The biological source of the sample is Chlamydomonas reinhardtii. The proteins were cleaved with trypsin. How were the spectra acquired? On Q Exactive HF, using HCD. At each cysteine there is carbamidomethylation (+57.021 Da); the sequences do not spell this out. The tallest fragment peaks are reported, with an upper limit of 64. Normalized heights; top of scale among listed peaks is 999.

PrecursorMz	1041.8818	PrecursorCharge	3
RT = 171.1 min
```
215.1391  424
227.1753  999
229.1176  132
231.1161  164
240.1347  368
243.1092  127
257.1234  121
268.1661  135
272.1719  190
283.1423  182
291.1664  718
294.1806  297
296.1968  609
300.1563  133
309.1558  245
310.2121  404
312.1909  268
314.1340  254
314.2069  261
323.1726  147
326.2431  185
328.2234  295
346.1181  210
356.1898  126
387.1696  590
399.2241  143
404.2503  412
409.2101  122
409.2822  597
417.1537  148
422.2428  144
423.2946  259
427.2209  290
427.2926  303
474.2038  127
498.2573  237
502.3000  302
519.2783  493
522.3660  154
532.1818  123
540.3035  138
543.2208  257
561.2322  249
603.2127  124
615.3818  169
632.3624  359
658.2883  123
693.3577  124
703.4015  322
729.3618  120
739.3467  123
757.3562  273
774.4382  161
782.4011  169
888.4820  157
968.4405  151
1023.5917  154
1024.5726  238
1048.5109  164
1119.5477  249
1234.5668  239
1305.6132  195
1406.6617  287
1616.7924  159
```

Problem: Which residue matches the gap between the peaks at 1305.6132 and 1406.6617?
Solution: The two peaks differ by 101.0485; this matches threonine (T), residue mass 101.0477.

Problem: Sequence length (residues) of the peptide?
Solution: Residues: 31.

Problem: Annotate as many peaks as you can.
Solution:
* 227.1753 = b2
* 240.1347 = internal-PAA
* 257.1234 = internal-NAA
* 291.1664 = y3
* 294.1806 = internal-PVP
* 296.1968 = internal-LVT-H2O
* 300.1563 = internal-ALD
* 309.1558 = internal-PNP
* 312.1909 = internal-TLP
* 314.2069 = internal-LVT
* 326.2431 = b3
* 346.1181 = internal-ACN
* 387.1696 = internal-PAAM[+15.9949]
* 404.2503 = y4
* 409.2822 = b4-H2O
* 417.1537 = internal-ACNA
* 422.2428 = internal-PNPL
* 427.2926 = b4
* 474.2038 = internal-PAAM[+15.9949]S
* 498.2573 = internal-PLTAD
* 519.2783 = y5
* 522.3660 = b5-H2O
* 561.2322 = internal-PAAM[+15.9949]SS
* 632.3624 = y6
* 703.4015 = y7
* 774.4382 = y8
* 888.4820 = y9
* 1048.5109 = y10
* 1119.5477 = y11
* 1234.5668 = y12
* 1305.6132 = y13
* 1406.6617 = y14
* 1616.7924 = y16

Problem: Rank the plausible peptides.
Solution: LLVTLPAAM[+15.9949]SSPVPNPLTADACNAALDLSGK
Reliability: 99%

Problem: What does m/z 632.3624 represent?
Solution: The m/z 632.3624 peak is y6, meaning the last 6 residues (LDLSGK), charge 1+.